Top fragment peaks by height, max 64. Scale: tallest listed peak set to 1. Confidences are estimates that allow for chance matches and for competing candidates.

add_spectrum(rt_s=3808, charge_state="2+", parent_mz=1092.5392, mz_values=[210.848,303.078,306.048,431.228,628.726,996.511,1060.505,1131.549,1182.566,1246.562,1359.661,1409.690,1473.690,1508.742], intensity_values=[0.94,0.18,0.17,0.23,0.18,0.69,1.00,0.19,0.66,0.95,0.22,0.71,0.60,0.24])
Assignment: AYYTLVNIDAPAAAVAEM[Oxidation]ER [90%]
Elemental formula: C96H150N24O32S
Calculated mass: 2183.0569 Da
Share of listed intensity explained: 72%
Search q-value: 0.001
Protein match: Small ribosomal subunit protein bS6 (rpsF, Q57ER2)
Protein's organism: Brucella abortus
Observed mass: 2183.064 Da
Fragment assignments:
m/z 1060.505: y10
m/z 1246.562: y12
m/z 1409.690: y14-CH4SO
m/z 996.511: y10-CH4SO
m/z 1182.566: y12-CH4SO
m/z 1473.690: y14
m/z 1359.661: y13
m/z 1131.549: y11

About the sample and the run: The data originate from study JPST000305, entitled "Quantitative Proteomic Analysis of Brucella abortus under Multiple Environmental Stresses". The sample analysed here came from Brucella abortus. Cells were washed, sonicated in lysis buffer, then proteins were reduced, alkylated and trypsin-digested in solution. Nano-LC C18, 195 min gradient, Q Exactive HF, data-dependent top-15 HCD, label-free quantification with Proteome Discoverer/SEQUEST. The sample: strain: 104-M; material: cells. The peptides result from digestion with trypsin.